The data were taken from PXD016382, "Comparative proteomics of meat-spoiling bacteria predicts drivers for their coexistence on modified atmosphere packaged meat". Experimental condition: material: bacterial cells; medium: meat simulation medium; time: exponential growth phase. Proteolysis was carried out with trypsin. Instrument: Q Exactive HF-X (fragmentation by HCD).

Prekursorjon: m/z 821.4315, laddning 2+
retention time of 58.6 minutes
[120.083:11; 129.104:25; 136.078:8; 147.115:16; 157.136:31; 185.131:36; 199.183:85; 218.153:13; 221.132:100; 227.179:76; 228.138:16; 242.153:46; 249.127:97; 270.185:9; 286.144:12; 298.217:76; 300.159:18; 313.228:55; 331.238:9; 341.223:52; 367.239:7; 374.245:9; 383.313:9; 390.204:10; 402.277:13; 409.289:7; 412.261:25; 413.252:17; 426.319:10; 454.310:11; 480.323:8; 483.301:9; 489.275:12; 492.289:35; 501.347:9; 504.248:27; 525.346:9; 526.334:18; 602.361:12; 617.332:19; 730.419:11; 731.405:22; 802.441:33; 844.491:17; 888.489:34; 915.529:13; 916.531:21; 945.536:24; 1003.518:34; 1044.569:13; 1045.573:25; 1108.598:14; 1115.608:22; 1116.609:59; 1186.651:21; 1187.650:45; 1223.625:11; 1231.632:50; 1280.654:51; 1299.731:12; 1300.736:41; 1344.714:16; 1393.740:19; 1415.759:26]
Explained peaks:
147.115 → y1
374.245 → y3
489.275 → y4
602.361 → y5
731.405 → y6
844.491 → y7
945.536 → y8
1108.598 → y9
1223.625 → y10
1280.654 → y11
1393.740 → y12
249.127 → b2
129.104 → y1-H2O
221.132 → a2
286.144 → int IGD
120.083 → F immonium
136.078 → Y immonium
ID: TFIGDYTIELDNLK
Certainty: 99%
PTMs: none; Monoisotopic mass: 1640.8298 Da; Precursor mass error: +11.4 ppm; Intensity explained: 27%; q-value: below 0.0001; Species: Carnobacterium divergens; Residues whose order the peaks leave open: T1-F2, N12-L13
Probably co-isolated: LAGVLAAELGEDVALAK (2+, m/z 820.48): b2 185.131, y2 218.153, b3 242.153, y3 331.238, b4 341.223, y4 402.277, b5 454.310, y5 501.347, b6 525.346, y8 802.441, y9 915.529, y10 1044.569, y11 1115.608, y12 1186.651, y13 1299.731